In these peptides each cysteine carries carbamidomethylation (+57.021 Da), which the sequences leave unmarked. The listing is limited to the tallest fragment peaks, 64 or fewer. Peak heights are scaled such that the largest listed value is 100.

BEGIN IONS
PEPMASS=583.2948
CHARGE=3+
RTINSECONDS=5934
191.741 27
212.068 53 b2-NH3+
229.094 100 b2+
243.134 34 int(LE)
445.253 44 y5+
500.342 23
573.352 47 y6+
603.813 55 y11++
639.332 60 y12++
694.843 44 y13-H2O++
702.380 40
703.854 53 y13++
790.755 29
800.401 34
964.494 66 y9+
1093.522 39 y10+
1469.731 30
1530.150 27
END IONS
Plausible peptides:
  NNLEALEDFEKAAGAR (confidence 99%)
Modifications: none
Elemental formula: C74H118N22O27
Error: +5.1 ppm
Backbone bonds with an ion: 8 of 15
Order not shown by the fragments: D8-E10, A12-R16

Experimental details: Derived from Homo sapiens. The protease here was trypsin. Fragmentation: HCD; instrument: Orbitrap Exploris 480.